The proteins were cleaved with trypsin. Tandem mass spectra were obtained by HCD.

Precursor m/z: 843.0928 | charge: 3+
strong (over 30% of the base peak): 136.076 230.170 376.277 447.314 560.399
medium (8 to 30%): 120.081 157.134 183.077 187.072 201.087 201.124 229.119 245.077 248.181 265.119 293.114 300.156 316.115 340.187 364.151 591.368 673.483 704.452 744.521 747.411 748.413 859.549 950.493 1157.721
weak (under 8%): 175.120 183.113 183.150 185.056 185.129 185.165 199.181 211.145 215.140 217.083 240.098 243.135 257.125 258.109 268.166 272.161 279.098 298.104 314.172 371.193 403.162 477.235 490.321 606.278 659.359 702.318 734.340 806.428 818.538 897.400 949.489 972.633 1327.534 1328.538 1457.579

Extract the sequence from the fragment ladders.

The precursor, m/z 843.0928 with charge state 3+, has neutral mass 2526.257 Da.

Beginning at water plus a proton (19.018), read the y ions from the C-terminus:
y1 376.277: +357.259 = K(+229.16)
y2 447.314: +71.037 = A
y3 560.399: +113.085 = L/I
y4 673.483: +113.084 = L/I
y5 744.521: +71.038 = A
y6 859.549: +115.028 = D
y7 972.633: +113.084 = L/I
Delta mass, final y ion to intact peptide (MH+): 1554.63 = a gap of unknown composition

b series, N-terminal residue first, counted from a proton (1.007):
b2 293.114: +292.107 = a gap that could be E + Y
b3 364.151: +71.037 = A
b4 477.235: +113.084 = L/I
b5 606.278: +129.043 = E
b6 734.340: +128.062 = Q
b7 897.400: +163.060 = Y
b? 1327.534: +430.134 = a gap of unknown composition

From b 1327.534, y 972.633 and the neutral mass: 228.10 = a gap that could be D + L/I, or E + V, or M + P, or N + N

Reading, N- to C-terminus: [gap 292.107]ALEQY[gap 430.134][gap 228.10]LDALLAK[+229.1629] (unresolved stretches are given as masses). Any L could be I.

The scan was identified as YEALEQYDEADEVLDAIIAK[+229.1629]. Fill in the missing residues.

YE weighs 292.106, for the gap of 292.107.
DEAD weighs 430.134, for the gap of 430.134.
EV weighs 228.111, for the gap of 228.10.
Whole peptide: calculated 2526.258 Da, measured 2526.257.

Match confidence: near certain
Identified fragments: 136.076 is immonium Y, 157.134 is int(AL-CO), 183.077 is int(EA-H2O), 185.129 is int(AL), 187.072 is int(AD), 201.087 is int(EA), 201.124 is int(EV-CO), 215.140 is int(LE-CO), 217.083 is int(DE-CO), 229.119 is int(EV), 230.170 is intact tag, 240.098 is int(EQ-H2O), 243.135 is int(LE), 245.077 is int(DE), 258.109 is int(EQ), 265.119 is a2, 279.098 is int(YD), 293.114 is b2, 298.104 is int(DEA-H2O), 300.156 is int(LDA), 314.172 is int(EAL), 316.115 is int(DEA), 364.151 is b3, 371.193 is int(LEQ), 376.277 is y1, 447.314 is y2, 477.235 is b4, 560.399 is y3, 606.278 is b5, 673.483 is y4, 734.340 is b6, 744.521 is y5, 859.549 is y6, 897.400 is b7, 972.633 is y7, 1327.534 is b11, 1328.538 is b11 M+1